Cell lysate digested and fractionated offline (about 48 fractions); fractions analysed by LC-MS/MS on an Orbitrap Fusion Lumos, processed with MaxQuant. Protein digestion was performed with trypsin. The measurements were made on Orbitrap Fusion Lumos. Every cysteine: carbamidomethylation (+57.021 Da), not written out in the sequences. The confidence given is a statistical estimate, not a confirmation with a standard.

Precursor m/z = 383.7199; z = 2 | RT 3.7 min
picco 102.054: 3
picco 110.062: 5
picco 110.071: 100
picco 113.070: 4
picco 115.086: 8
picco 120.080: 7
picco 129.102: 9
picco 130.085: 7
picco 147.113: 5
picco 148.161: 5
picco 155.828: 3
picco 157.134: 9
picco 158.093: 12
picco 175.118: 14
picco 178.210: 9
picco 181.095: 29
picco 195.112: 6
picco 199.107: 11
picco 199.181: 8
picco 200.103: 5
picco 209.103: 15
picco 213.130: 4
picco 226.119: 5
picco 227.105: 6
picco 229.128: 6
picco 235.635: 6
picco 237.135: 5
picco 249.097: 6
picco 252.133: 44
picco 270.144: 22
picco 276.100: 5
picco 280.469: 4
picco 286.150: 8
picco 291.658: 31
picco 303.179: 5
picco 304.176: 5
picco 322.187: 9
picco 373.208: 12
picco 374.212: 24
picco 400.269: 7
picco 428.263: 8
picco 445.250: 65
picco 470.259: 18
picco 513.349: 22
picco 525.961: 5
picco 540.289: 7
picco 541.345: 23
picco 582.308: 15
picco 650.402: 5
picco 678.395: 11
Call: ALHAAGAR
How sure: 0.98
Mods: none | Elemental formula: C32H55N13O9 | Theoretical neutral mass: 765.4246 Da | Mass error: +0.9 ppm | Share of listed intensity explained: 48% | Cleavages seen: 5 of 7 | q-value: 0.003 | Residues the ladder does not order: A1-L2, G6-A7
Peaks accounted for:
y1: 175.118
y3: 303.179
y4: 374.212
y5: 445.250
y6: 582.308
y6++: 291.658
b3: 322.187
y1-NH3: 158.093
y2-NH3: 229.128
y3-NH3: 286.150
b3-H2O: 304.176
a2: 157.134
int AAG: 200.103
int HA: 209.103
imm. H: 110.071